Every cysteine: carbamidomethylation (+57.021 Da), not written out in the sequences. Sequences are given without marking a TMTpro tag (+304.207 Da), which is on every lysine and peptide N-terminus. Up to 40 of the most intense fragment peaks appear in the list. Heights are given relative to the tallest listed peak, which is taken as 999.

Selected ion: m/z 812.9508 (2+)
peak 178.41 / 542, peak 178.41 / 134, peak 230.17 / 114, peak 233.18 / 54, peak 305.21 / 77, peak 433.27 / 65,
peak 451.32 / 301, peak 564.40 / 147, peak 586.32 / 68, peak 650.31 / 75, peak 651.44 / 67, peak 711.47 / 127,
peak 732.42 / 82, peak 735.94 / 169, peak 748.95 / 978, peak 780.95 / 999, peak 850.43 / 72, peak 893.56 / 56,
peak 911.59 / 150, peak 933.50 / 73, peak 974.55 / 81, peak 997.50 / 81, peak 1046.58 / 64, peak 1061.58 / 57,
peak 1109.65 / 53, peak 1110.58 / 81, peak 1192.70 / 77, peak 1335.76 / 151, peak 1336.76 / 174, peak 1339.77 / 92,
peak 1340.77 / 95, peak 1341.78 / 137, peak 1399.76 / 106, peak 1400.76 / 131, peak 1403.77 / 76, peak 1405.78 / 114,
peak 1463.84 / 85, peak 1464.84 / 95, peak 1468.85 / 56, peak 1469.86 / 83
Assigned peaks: cleaved tag 305.21; y1 451.32; y2 564.40; b3-CH4SO 650.31; y3 711.47; parent-CH4SO++ 780.95; b5-CH4SO 850.43; y5-H2O 893.56; y5 911.59; b6-CH4SO 997.50; y7-CH4SO 1109.65; b7-CH4SO 1110.58
Interpretation: M(+15.99)M(+15.99)DSLFLK [probable, 90%]
Elemental formula: C60[13C]14H123N11[15N]4O20S2
Calculated monoisotopic mass: 1623.8861 Da
Share of listed intensity explained: 36%
Protein's organism: Homo sapiens
Stretches of unproven order: M1-D3, S4-L5

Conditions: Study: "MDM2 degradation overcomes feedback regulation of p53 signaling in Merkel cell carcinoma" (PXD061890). The sample was obtained from Homo sapiens. Proteolysis: trypsin. Measured on Orbitrap Fusion Lumos (HCD).